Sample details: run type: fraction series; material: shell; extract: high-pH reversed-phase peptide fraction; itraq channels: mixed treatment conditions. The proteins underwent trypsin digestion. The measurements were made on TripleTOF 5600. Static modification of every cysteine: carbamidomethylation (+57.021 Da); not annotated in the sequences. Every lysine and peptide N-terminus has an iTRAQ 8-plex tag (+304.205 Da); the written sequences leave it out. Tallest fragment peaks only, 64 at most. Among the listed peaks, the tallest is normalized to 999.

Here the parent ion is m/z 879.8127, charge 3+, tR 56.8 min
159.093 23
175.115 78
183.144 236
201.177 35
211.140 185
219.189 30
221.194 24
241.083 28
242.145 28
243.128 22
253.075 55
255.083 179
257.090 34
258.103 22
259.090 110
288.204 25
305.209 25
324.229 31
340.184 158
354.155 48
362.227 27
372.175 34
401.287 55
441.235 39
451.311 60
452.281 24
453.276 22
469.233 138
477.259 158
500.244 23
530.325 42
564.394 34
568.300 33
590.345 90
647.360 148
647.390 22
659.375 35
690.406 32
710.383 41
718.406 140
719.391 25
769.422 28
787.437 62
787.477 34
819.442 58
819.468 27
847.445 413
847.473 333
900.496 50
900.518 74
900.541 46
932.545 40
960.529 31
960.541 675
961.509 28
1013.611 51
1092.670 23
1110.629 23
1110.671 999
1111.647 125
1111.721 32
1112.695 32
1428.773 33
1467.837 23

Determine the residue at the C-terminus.
Arginine, written R.

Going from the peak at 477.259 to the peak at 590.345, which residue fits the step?
That is a gap of 113.086, so it matches leucine or isoleucine (L/I) (residue mass 113.084).

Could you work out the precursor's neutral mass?
M = (m/z − 1.00728) × 3 = 2636.416 Da.

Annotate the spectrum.
288.204	y2
401.287	y3
530.325	y4
659.375	y5
787.437	y6
900.518	y7
1013.611	y8
1110.671	y9
960.541	y16^2+
362.227	b1
477.259	b2
590.345	b3
647.360	b4
718.406	b5
847.445	b6
960.529	b7
1428.773	b11
769.422	y6-H2O
690.406	a5
324.229	internal LPI
372.175	internal IEE
469.233	internal PIEE
568.300	internal PIEEV

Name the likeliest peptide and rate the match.
  GDLGAELPIEEVPLLQEEIIR 99%

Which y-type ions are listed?
y2, y3, y4, y5, y6, y7, y8, y9 and y16.

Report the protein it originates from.
Pyruvate kinase (DS421_19g676130, A0A6B9VHT6), residues 349 to 369.